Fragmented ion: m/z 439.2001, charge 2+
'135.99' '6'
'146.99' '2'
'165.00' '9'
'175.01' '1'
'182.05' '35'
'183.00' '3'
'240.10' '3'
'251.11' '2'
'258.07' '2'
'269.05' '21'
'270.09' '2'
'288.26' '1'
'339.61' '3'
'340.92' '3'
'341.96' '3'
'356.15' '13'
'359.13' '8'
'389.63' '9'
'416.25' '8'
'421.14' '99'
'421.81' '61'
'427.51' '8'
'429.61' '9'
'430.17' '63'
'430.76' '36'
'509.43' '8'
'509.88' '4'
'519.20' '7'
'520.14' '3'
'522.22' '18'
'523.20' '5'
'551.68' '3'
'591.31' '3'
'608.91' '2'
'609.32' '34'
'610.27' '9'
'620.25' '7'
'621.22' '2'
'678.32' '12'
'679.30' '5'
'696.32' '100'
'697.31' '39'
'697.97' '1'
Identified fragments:
* 696.32 = b6
* 430.17 = parent-H2O^2+
* 697.31 = b6 isotope
* 182.05 = y1
* 609.32 = b5
* 269.05 = y2
* 522.22 = b4
* 356.15 = y3
* 678.32 = b6-H2O
* 610.27 = b5 isotope
* 359.13 = b3
* 620.25 = y5
* 519.20 = y4
* 135.99 = imm(Y)
* 523.20 = b4 isotope
* 240.10 = b2-H2O
* 591.31 = b5-H2O
* 520.14 = y4 isotope
* 258.07 = b2
* 621.22 = y5 isotope
* 251.11 = y2-H2O
Suggested sequence: KETYSSY, probability 99%
Elemental formula: C39H56N8O15 | Matched intensity: 58% | Backbone bonds with an ion: 5 of 6 | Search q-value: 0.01 | Measured neutral mass: 876.386 Da | Peptide ends: one end was not made by the enzyme | Order not fixed by the main ion series: K1-E2

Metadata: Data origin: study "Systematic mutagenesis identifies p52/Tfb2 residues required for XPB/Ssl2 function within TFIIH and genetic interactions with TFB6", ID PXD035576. The sample was sourced from Saccharomyces cerevisiae. Conditions of this sample: material: Rad3-protein A immunoprecipitate (TFIIH) from whole-cell extract; medium: CSM minus leucine; extract: IgG pull-down, TEV elution, trypsin digest. Peptides were produced with trypsin as the protease. Instrument for these spectra: Orbitrap Eclipse. MS2 resolution: low (0.5 m/z tolerance).